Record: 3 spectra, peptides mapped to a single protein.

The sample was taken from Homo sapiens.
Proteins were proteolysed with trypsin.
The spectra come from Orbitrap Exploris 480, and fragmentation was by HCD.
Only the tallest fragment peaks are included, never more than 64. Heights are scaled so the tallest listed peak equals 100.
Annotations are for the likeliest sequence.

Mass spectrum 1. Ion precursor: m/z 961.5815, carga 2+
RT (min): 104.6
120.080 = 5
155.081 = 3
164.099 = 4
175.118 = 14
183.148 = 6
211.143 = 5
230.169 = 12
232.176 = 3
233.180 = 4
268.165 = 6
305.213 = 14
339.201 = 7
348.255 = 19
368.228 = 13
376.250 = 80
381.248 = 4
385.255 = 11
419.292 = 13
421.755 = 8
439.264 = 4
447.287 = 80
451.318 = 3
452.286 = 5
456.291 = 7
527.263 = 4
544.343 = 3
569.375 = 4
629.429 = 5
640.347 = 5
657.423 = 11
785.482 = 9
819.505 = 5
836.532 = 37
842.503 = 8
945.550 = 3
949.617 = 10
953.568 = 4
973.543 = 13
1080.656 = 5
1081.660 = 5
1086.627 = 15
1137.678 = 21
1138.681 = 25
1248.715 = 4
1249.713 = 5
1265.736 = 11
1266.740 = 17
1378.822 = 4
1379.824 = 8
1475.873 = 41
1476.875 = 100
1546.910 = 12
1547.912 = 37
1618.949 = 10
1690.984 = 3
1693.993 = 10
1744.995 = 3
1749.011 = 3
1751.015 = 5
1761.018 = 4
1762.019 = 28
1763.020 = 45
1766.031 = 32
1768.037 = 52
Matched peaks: 155.08 int PG; 175.12 y(1); 183.15 int PL-CO; 211.14 int PL; 268.17 int LPG; 305.21 cleaved tag; 339.20 int PLQ; 348.26 a(1); 368.23 y(3)-NH3; 376.25 b(1); 381.25 int LPGL; 385.26 y(3); 419.29 a(2); 439.26 y(4)-NH3; 447.29 b(2); 452.29 int PGLLA; 456.29 y(4); 527.26 int PLQGM; 544.34 b(3); 569.38 y(5); 629.43 a(4); 640.35 int PLQGML; 657.42 b(4); 785.48 b(5); 819.51 y(8)-NH3; 836.53 y(8); 842.50 b(6); 945.55 a(7); 949.62 y(9); 973.54 b(7); 1080.66 y(10); 1081.66 y(10)+i; 1086.63 b(8); 1137.68 y(11); 1138.68 y(11)+i; 1248.72 y(12)-NH3; 1249.71 y(12)-NH3+i; 1265.74 y(12); 1378.82 y(13); 1475.87 y(14); 1546.91 y(15)
Best match: [TMTpro]-AAPLQGMLPGLLAPLR (prob. 99%)

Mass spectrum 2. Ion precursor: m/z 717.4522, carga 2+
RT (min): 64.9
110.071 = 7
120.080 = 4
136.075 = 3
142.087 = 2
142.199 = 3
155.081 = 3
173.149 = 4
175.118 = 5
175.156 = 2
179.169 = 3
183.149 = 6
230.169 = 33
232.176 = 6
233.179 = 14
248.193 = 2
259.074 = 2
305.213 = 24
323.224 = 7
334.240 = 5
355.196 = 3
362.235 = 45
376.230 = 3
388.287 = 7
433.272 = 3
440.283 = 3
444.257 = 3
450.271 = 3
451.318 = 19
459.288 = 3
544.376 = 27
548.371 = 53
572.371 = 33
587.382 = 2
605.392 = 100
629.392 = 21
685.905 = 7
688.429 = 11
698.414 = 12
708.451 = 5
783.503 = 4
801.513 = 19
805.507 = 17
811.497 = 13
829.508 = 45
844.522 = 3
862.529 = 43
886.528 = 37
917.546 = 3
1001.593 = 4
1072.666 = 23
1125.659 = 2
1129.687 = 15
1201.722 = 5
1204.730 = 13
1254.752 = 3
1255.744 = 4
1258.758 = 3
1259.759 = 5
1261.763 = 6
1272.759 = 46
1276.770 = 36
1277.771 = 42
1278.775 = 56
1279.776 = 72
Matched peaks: 155.08 int GP; 305.21 cleaved tag; 334.24 a(1); 355.20 int PIGS; 362.24 b(1); 451.32 y(1); 459.29 b(2); 544.38 a(3); 548.37 y(2); 572.37 b(3); 587.38 y(3)-H2O; 605.39 y(3); 629.39 b(4); 698.41 b(5)-H2O; 708.45 precursor-H2O²⁺; 801.51 a(6); 805.51 y(5); 811.50 b(6)-H2O; 829.51 b(6); 844.52 y(6)-H2O; 862.53 y(6); 886.53 b(7); 1072.67 y(8)
Best match: [TMTpro]-GPIGSIGPK[TMTpro] (prob. 99%)

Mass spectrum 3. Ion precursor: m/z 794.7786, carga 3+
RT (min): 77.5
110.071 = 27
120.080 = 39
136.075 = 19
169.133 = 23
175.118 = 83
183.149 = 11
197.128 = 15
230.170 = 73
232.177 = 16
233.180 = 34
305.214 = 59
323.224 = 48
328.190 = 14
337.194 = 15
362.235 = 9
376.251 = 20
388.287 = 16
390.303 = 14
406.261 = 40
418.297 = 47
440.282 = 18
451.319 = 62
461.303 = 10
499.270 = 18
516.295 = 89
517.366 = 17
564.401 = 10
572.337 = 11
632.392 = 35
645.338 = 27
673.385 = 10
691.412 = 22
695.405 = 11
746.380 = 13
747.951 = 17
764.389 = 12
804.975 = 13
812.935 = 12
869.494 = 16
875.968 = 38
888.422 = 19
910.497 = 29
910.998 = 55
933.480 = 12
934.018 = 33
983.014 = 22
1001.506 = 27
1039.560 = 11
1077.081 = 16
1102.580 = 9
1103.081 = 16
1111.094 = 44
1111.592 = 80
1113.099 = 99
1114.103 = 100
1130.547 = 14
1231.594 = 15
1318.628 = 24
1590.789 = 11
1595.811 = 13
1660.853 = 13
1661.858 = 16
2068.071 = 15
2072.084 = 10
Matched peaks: 175.12 y(1); 305.21 cleaved tag; 390.30 a(1); 418.30 b(1); 499.27 y(4)-NH3; 516.30 y(4); 517.37 b(2); 632.39 b(3); 645.34 y(5); 691.41 b(7)²⁺; 747.95 b(8)²⁺; 804.98 b(9)²⁺; 869.49 b(10)²⁺; 875.97 y(12)²⁺; 888.42 y(7); 933.48 y(13)²⁺; 934.02 b(11)²⁺; 983.01 y(14)²⁺; 1001.51 y(8); 1130.55 y(9); 1231.59 y(10); 1318.63 y(11)
Best match: [TMTpro]-LVDK[TMTpro]STELNEEPLMR (prob. 99%)

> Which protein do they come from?
Collagen alpha-3(VI) chain (COL6A3, P12111).